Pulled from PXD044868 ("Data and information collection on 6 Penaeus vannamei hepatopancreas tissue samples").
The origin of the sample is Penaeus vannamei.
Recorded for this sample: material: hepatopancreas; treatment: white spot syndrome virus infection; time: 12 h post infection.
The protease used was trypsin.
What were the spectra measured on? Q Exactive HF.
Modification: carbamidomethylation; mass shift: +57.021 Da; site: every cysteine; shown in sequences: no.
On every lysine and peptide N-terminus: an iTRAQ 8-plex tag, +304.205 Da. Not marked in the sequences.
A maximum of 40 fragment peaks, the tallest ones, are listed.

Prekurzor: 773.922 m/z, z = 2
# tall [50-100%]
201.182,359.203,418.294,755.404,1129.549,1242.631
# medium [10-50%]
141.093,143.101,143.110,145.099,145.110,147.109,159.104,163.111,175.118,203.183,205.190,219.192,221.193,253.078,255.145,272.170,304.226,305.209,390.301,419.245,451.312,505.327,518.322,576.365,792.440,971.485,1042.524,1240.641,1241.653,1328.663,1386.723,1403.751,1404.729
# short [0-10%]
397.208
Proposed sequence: ISASEPALDSPR
Posterior probability: 0.99
Modified residues: only the fixed ones; Bonds covered: 7 of 11; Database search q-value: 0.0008; Neutral mass: 1545.829 Da
Matched peaks:
ion	m/z
y1	175.118
y2	272.170
y3	359.203
y7	755.404
y9	971.485
y10	1042.524
y11	1129.549
b1	418.294
b2	505.327
b3	576.365
b5	792.440
y2-NH3	255.145
a1	390.301
PALD internal	397.208